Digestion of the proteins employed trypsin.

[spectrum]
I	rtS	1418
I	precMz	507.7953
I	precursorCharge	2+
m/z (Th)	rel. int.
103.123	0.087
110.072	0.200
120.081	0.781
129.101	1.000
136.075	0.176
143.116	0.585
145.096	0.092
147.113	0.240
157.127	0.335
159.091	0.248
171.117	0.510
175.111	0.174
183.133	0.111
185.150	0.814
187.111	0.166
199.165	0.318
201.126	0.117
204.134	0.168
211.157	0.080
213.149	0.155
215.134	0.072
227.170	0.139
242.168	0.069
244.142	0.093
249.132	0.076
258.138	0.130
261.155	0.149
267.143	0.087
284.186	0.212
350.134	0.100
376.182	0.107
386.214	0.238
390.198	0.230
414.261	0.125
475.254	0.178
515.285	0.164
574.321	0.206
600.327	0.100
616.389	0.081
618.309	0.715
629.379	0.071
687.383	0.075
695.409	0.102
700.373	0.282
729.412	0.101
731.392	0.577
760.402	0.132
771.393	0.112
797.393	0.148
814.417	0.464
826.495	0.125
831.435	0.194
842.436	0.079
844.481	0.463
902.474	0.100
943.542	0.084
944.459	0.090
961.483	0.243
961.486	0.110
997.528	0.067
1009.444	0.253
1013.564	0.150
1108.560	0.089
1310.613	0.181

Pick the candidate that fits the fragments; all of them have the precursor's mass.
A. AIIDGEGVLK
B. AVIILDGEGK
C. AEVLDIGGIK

B

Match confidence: very strong, 99%
Assigned peaks: 129.101 is y1-H2O+, 143.116 is a2+, 147.113 is y1+, 187.111 is y2-NH3+, 204.134 is y2+, 390.198 is y4+, 618.309 is y6+, 731.392 is y7+, 844.481 is y8+, 943.542 is y9+